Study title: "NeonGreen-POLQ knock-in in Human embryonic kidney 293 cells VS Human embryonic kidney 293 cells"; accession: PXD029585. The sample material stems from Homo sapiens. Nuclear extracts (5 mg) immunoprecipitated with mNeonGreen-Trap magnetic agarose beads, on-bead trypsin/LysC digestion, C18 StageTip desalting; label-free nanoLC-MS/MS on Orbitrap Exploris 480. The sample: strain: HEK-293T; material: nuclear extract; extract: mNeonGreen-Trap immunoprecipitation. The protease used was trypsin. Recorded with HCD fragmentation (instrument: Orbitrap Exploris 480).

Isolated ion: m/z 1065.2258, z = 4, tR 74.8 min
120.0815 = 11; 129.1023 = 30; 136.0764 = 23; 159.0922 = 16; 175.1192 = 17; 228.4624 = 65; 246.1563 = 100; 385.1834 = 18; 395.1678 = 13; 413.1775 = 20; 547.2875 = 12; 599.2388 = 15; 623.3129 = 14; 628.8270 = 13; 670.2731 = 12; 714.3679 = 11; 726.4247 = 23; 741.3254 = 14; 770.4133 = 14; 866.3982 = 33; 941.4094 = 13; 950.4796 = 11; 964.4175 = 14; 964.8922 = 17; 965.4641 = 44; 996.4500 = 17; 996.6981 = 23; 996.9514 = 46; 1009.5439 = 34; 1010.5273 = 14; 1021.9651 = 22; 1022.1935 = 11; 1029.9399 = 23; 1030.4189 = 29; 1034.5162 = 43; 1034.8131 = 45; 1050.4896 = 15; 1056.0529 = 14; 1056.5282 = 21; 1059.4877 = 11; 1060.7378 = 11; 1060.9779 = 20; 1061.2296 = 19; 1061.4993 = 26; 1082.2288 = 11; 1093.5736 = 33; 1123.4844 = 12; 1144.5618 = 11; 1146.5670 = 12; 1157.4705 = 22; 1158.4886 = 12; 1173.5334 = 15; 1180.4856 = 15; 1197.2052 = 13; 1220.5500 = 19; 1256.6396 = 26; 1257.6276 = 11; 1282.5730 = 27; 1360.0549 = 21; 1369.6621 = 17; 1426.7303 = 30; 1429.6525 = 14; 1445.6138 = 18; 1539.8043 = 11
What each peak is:
- 136.0764: immonium Y
- 159.0922: immonium W
- 175.1192: y1+
- 246.1563: y2+
- 385.1834: a4+
- 395.1678: b4-H2O+
- 413.1775: b4+
- 547.2875: y9++
- 599.2388: b6+
- 623.3129: y5+
- 628.8270: y10++
- 670.2731: b7+
- 741.3254: b8+
- 770.4133: y13++
- 866.3982: y7+
- 941.4094: b10+
- 964.4175: b19++
- 965.4641: y8+
- 996.4500: y35++++
- 996.6981: y35++++ isotope
- 996.9514: y35++++ 2nd isotope
- 1060.7378: precursor-H2O++++
- 1060.9779: precursor-NH3++++
- 1061.2296: precursor-NH3++++ isotope
- 1093.5736: y9+
- 1157.4705: b12+
- 1180.4856: b22++
- 1220.5500: y32+++
- 1256.6396: y10+
- 1282.5730: y34+++
- 1360.0549: b25++
- 1426.7303: y12+
- 1429.6525: y24++
- 1539.8043: y13+
Likeliest peptide: SSTHGEAAAETDSRPADEDMWDETELGLYKVNEYVDAR
Probability correct: 0.90
Modified residues: none | Calculated monoisotopic mass: 4256.8717 Da | Precursor error: +0.6 ppm | Bond coverage: 19 of 37 | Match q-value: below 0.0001 | Protein match: E3 ubiquitin-protein ligase UHRF1 (UHRF1, Q96T88) | Protein positions: 107-144 | Measured neutral mass: 4256.874 Da | Order taken from the database: S1-T3, G5-E6, A9-E10, T11-D12, S13-R14, P15-D19, M20-D22, E23-E25, G27-L28, N32-E33, Y34-D36